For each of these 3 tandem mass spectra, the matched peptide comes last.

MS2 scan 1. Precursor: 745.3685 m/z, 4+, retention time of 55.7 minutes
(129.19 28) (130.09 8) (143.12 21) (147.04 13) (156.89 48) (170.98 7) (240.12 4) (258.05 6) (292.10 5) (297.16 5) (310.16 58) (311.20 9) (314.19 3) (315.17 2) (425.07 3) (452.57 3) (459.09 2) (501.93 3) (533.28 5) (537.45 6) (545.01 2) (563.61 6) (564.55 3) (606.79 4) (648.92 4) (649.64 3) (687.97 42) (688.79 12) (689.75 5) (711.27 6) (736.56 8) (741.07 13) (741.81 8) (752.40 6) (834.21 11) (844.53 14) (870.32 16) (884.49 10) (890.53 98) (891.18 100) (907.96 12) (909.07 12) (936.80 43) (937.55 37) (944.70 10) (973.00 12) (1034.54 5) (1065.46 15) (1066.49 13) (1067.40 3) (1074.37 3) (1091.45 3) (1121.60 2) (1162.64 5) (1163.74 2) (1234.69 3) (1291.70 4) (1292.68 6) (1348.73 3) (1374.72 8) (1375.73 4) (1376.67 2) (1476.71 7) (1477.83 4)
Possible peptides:
1) GLSLSRFSWGAEGQKPGFGYGGRASDYK | 99%
Mass error: -0.7 ppm; Stretches of unproven order: G1-L2, S5-W9, P16-D26
Identified fragments:
y1-H2O: 129.19
a2: 143.12
y1: 147.04
b2: 170.98
b3-H2O: 240.12
b3: 258.05
y2: 310.16
y13^2: 687.97
prec-H2O^4: 741.07
y16^2: 844.53
y24^3: 870.32
b26^3: 890.53
y25^3: 907.96
y17^2: 909.07
y26^3: 936.80
y18^2 or b18-H2O^2: 944.70
y19^2 or b19-H2O^2: 973.00
b9: 1034.54
b10: 1091.45
b11: 1162.64
b11 isotope: 1163.74
b12: 1291.70
b13: 1348.73
y13: 1374.72
y13 isotope: 1375.73
b14: 1476.71
b14 isotope: 1477.83

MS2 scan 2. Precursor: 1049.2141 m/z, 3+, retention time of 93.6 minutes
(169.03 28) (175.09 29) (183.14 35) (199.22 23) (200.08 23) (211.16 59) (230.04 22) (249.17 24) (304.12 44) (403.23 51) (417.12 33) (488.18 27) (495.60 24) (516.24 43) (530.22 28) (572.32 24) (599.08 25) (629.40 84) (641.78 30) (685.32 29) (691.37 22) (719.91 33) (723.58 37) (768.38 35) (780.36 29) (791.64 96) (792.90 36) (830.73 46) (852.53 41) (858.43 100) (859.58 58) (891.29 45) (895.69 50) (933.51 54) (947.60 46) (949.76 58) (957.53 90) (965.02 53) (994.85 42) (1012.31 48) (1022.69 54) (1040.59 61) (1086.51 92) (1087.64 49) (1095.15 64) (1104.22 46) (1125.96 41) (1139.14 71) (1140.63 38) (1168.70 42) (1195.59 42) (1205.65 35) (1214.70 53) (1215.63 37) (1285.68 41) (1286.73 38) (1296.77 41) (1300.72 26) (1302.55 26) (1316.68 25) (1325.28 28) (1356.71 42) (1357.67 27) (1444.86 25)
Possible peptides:
1) LYASILQQKEQAADTEAAQEVTQLLVER | 99%
Mass error: -3.1 ppm; Protein match: AP-3 complex subunit delta-1 (Ap3d1, O54774); Residues: 529-556; Stretches of unproven order: L1-A3, S4-Q11
Identified fragments:
y1: 175.09
a2: 249.17
y2: 304.12
y3: 403.23
y4: 516.24
b5-H2O: 530.22
y5: 629.40
b14^2: 780.36
b15^2: 830.73
y7: 858.43
y7 isotope: 859.58
b16^2: 895.69
y25^3: 933.51
y8: 957.53
y9: 1086.51
y9 isotope: 1087.64
b20^2: 1095.15
b22^2: 1195.59
y10: 1214.70
y10 isotope: 1215.63
y11: 1285.68
y11 isotope: 1286.73
b11: 1302.55
y12: 1356.71
y12 isotope: 1357.67
b13: 1444.86

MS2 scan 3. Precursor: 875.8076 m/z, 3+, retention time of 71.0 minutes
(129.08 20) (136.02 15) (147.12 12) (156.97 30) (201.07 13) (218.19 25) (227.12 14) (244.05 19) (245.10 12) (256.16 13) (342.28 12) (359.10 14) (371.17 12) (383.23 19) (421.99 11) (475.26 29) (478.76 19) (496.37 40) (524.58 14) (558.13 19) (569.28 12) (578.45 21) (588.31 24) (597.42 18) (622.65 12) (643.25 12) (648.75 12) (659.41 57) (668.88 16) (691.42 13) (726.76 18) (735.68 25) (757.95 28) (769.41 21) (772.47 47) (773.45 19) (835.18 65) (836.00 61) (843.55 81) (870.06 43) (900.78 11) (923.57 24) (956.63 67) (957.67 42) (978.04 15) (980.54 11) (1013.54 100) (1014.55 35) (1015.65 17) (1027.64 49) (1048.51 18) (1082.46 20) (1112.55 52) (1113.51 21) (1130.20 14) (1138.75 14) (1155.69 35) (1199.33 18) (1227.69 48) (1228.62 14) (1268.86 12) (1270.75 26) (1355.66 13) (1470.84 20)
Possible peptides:
1) RIIITGDEDVDQDQALALAIKEAK | 99%
Mass error: -0.4 ppm; Protein match: Band 4.1-like protein 1 (Epb41l1, Q9Z2H5); Residues: 825-848; Stretches of unproven order: R1-I3, G6-D7, E8-D9, K21-E22
Identified fragments:
a1 or y1-H2O: 129.08
y1: 147.12
y2-NH3: 201.07
y2: 218.19
b3: 383.23
y4: 475.26
y9^2: 478.76
b4: 496.37
y11^2: 578.45
y5: 588.31
b5: 597.42
y6: 659.41
b7: 769.41
y7: 772.47
y7 isotope: 773.45
b15^2: 835.18
y8: 843.55
prec-H2O^3: 870.06
y9: 956.63
y9 isotope: 957.67
b9: 1013.54
b9 isotope: 1014.55
y10: 1027.64
b10: 1112.55
b10 isotope: 1113.51
y11-NH3: 1138.75
y11: 1155.69
b11: 1227.69
b11 isotope: 1228.62
y12: 1270.75
b12: 1355.66
b13: 1470.84

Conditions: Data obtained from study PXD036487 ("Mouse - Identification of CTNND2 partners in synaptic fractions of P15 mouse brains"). The biological material was derived from Mus musculus. Brain subcellular fractionation gave CHAPS-solubilised synaptic membranes; co-IP used anti-CTNND2 or IgG cross-linked to protein G magnetic beads; on-bead trypsin/LysC digestion; C18 StageTip desalting; LC-MS/MS on an Orbitrap Fusion. Conditions of this sample: strain: Swiss; material: brain synaptic membrane fraction; time: postnatal day 15. The peptides come from proteins digested with trypsin. Mass spectrometer Orbitrap Fusion, fragmentation HCD. Expect fragment mass errors of up to 0.5 m/z.